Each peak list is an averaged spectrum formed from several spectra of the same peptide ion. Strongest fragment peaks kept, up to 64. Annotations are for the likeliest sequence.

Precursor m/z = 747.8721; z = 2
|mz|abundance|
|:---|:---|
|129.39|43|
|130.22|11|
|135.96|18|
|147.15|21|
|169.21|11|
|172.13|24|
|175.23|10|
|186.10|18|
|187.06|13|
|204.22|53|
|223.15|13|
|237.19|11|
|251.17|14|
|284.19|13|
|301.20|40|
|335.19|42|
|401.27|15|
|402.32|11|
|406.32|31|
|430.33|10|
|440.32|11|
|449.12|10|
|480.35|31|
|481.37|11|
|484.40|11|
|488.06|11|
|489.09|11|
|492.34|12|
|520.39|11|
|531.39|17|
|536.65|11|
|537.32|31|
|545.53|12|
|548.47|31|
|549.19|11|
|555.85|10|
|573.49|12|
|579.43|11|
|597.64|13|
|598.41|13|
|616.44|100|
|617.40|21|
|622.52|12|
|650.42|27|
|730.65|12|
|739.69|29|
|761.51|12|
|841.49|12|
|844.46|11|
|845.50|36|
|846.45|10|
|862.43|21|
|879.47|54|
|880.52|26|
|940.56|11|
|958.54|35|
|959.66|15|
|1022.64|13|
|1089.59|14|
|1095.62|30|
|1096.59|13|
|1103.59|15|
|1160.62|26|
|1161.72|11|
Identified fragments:
147.15,y1
204.22,y2
335.19,y3
406.32,y4
616.44,y6
845.50,y8
958.54,y9
1095.62,y10
548.47,y10++
172.13,b2
301.20,b3
537.32,b5
650.42,b6
879.47,b8
1089.59,b10
545.53,b10++
1160.62,b11
186.10,y2-H2O
940.56,y9-H2O
284.19,b3-NH3
862.43,b8-NH3
617.40,y6 13C
846.45,y8 13C
880.52,b8 13C
959.66,y9 13C
1096.59,y10 13C
1161.72,b11 13C
ID: NGEVHLNDPLAMGK (99%)
Backbone bonds with an ion: 10 of 13
Order taken from the database: N1-G2, N7-D8, P9-L10

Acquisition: This one is from Zea mays. The peptide ions were fragmented by HCD. Low-resolution MS/MS; allow 0.5 m/z on fragment masses.